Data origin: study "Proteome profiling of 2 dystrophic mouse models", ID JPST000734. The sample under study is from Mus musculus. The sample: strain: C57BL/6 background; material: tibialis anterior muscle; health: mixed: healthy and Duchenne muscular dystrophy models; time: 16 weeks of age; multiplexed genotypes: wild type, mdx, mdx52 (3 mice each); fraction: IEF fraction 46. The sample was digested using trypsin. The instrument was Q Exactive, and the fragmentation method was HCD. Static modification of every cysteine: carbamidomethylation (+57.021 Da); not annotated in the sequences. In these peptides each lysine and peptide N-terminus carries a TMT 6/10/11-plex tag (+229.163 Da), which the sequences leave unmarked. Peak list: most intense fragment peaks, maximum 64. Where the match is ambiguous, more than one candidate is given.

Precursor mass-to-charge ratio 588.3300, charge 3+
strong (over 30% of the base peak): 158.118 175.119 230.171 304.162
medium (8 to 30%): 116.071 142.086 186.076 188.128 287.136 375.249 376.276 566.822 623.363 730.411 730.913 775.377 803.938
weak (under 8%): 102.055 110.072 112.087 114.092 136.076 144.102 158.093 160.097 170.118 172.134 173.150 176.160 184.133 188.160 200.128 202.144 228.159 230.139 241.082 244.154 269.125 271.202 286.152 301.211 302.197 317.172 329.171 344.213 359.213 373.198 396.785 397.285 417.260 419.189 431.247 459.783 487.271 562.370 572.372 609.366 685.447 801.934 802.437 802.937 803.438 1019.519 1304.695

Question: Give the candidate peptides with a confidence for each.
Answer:
* NSQTDKLVN(+0.98)ER, probability 0.99

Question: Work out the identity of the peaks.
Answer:
ion	m/z
immonium E	102.055
immonium R-NH3	112.087
y1-NH3+	158.093
y1+	175.119
whole tag	230.171
y2-H2O+	286.152
y2-NH3+	287.136
y2+	304.162
b1+	344.213
y3+	419.189
b2+	431.247
b6++	566.822
b7++	623.363
DKLV internal	685.447
b9++	730.411
b9++ iso1	730.913
b5+	775.377

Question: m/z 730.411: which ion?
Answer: The identity of the m/z 730.411 peak is b9++: the first 9 residues (NSQTDKLVN), charge 2+.

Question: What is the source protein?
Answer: Sodium/potassium-transporting ATPase subunit alpha-2 (Atp1a2, Q6PIE5), residues 835 to 845.

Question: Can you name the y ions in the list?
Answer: y1, y2 and y3.

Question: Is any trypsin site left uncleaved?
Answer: Missed cleavages: 1; C-terminal to K6.